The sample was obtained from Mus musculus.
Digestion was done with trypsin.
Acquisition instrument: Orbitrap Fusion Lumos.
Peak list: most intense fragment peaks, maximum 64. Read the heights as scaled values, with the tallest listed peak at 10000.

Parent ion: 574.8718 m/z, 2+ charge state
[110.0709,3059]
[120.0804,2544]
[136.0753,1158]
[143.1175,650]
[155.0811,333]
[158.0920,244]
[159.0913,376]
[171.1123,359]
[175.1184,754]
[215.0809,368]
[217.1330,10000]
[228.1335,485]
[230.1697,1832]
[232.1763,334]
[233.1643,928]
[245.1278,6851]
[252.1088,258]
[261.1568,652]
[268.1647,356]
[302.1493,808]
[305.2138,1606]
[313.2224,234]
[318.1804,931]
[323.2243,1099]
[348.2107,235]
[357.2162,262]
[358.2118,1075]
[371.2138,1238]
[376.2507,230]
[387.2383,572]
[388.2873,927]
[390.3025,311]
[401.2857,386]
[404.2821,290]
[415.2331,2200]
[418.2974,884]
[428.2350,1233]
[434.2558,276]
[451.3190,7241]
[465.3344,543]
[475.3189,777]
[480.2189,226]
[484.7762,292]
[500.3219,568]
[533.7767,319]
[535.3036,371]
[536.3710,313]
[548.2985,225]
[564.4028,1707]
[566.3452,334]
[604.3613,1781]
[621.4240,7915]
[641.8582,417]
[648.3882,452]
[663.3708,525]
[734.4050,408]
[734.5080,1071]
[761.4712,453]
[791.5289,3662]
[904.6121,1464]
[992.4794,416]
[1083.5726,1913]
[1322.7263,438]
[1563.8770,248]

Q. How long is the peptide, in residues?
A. Residue count: 8.

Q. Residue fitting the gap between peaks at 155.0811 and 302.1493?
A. Subtraction gives 147.0682, which matches the residue mass of phenylalanine (F) (147.0684).

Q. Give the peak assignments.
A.
451.3190: y1 +K(tmtpro)
564.4028: y2 +I
621.4240: y3 +G
734.5080: y4 +L
155.0811: b2 +GP
302.1493: b3 +F
415.2331: b4 +L
387.2383: a4
358.2118: internal-PFL
120.0804: immonium F
305.2138: whole tag

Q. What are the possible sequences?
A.
1. GPFLLGIK(tmtpro) (prob. 99%)

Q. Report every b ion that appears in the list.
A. b2, b3 and b4.